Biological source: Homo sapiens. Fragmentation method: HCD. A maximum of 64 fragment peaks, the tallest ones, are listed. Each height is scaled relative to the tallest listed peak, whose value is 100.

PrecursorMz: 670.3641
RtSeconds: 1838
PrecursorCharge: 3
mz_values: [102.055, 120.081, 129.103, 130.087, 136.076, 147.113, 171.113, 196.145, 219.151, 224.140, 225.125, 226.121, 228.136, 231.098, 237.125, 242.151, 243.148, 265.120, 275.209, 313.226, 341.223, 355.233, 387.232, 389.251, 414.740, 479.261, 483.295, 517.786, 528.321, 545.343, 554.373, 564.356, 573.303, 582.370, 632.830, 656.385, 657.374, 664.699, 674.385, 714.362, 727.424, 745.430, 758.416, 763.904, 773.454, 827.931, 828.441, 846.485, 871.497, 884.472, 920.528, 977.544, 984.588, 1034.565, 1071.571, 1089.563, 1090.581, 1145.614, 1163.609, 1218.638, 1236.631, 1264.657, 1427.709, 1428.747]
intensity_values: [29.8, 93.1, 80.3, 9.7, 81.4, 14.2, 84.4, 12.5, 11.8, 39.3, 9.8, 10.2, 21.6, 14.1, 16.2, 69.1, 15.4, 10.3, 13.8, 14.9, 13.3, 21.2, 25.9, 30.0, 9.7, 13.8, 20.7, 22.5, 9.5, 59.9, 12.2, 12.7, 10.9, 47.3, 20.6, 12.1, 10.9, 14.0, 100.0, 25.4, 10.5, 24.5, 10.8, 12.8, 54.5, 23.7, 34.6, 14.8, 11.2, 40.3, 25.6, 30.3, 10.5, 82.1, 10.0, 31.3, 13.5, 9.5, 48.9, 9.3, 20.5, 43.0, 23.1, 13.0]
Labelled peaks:
147.113 y1 +K
275.209 y2 +K
389.251 y3 +N
545.343 y5 +GV
674.385 y6 +E
773.454 y7 +V
387.232 y7^2+
920.528 y8 +F
977.544 y9 +G
1034.565 y10 +G
517.786 y10^2+
1163.609 y11 +E
1264.657 y12 +T
632.830 y12^2+
1427.709 y13 +Y
714.362 y13^2+
763.904 y14^2+ +V
827.931 y16^2+ +GA
884.472 y17^2+ +L
242.151 b2 +(ac)-AK
355.233 b3 +L
483.295 b5 +GA
582.370 b6 +V
745.430 b7 +Y
1089.563 b11
1236.631 b12 +F
129.103 y1-18
130.087 y1-17
528.321 y5-17
573.303 y11-18^2+
224.140 b2-18
225.125 b2-17
564.356 b6-18
727.424 b7-18
414.740 b8-18^2+
479.261 b9-18^2+
171.113 int. LG
228.136 int. GAV
231.098 int. TE
237.125 int. YT-28
243.148 int. NK
265.120 int. YT
102.055 immonium E
120.081 immonium F
136.076 immonium Y
Peptide call: (ac)-AKLGAVYTEGGFVEGVNKK
ID confidence: 0.99
Modified residues: acetylation on the N-terminus
Protein match: Bile salt-activated lipase (CEL, P19835)
Protein's organism: Homo sapiens
Neutral mass: 2008.070 Da
Order taken from the database: A1-K2, G4-A5, G15-V16